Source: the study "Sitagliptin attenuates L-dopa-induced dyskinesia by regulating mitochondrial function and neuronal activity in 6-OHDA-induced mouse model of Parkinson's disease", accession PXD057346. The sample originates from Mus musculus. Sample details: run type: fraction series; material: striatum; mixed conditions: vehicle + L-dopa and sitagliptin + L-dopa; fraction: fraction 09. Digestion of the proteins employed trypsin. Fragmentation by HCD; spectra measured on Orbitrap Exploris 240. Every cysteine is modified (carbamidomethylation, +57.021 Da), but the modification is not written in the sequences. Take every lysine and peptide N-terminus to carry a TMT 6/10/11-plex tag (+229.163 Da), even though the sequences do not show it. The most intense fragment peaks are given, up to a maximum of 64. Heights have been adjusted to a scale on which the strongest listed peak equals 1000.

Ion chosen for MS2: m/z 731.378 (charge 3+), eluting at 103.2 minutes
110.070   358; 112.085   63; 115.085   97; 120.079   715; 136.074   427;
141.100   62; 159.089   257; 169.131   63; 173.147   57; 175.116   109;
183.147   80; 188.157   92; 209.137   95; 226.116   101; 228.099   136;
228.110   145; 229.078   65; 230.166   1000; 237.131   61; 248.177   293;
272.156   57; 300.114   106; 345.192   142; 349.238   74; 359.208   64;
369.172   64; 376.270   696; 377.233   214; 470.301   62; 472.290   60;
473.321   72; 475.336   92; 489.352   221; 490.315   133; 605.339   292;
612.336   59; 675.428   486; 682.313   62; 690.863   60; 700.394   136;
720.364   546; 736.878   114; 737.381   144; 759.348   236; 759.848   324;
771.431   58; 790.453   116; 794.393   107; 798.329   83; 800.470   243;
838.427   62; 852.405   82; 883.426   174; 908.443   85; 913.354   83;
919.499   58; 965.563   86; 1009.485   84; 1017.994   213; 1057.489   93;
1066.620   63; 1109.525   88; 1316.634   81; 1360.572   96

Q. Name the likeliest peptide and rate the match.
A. FLDDYSRFEDWLK, 0.99

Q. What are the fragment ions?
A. 376.270 -> y1 +K, 489.352 -> y2 +L, 675.428 -> y3 +W, 790.453 -> y4 +D, 919.499 -> y5 +E, 736.878 -> y9 2+, 794.393 -> y10 2+ +D, 908.443 -> y12 2+ +LD, 377.233 -> b1 +F, 490.315 -> b2 +L, 605.339 -> b3 +D, 720.364 -> b4 +D, 883.426 -> b5 +Y, 759.348 -> b10 2+, 1109.525 -> b7-NH3, 349.238 -> a1, 112.085 -> R-NH3 immonium, 120.079 -> F immonium, 136.074 -> Y immonium, 159.089 -> W immonium, 230.166 -> tag ion, 737.381 -> y9 2+ isotope, 759.848 -> b10 2+ isotope

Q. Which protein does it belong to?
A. Nesprin-2 (Syne2, Q6ZWQ0), residues 6128 to 6140.

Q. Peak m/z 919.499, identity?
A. m/z 919.499 is labelled y5, which refers to the last 5 residues (EDWLK), charge 1+.